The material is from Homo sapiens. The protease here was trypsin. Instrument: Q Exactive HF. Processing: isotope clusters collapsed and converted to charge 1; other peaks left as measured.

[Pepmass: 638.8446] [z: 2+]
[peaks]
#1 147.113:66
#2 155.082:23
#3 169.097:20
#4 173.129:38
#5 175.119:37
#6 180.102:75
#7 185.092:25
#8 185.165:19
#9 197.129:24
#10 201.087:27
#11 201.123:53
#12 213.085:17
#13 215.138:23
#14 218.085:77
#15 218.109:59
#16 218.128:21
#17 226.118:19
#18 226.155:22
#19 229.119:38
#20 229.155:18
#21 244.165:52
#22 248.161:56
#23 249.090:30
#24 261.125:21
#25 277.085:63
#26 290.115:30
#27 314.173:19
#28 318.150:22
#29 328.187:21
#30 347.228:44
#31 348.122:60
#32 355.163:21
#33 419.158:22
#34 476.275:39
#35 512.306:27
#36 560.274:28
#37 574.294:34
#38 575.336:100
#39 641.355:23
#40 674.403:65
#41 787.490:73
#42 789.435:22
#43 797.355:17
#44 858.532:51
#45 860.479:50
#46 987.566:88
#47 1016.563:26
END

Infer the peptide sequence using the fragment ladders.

Precursor neutral mass is 1275.675 Da (m/z 638.8446, charge state 2+).

For the y series, read from the C-terminus and start from water plus a proton (19.018):
y1 147.113: +128.095 = K
y2 248.161: +101.048 = T
y3 347.228: +99.067 = V
y4 476.275: +129.047 = E
y5 575.336: +99.061 = V
y6 674.403: +99.067 = V
y7 787.490: +113.087 = L/I
y8 858.532: +71.042 = A
y9 987.566: +129.034 = E
MH+ - last y ion: 289.12 = residues not identified by this step

Reading from the N-terminal end, the b series starts at a proton (1.007):
b? 290.115: +289.108 = perhaps C + W (order unknown)
b? 419.158: +129.043 = E

So far the sequence reads <gap 289.108>EALVVEVTK, with masses in place of the unread parts. Read L as L or I.

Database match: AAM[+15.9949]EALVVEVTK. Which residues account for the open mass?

AAM[+15.9949] weighs 289.110, for the gap of 289.108.
The peptide's calculated mass is 1275.674 Da.

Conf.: 99%
What each peak is:
- y5, 575.336
- y9, 987.566
- y7, 787.490
- y1, 147.113
- y6, 674.403
- internal AM[+15.9949]E, 348.122
- y2, 248.161
- y8, 858.532
- y3, 347.228
- y4, 476.275
- b3, 290.115
- b4, 419.158
- b4-CH4SO, 355.163
- internal VVE, 328.187
- b3-CH4SO, 226.118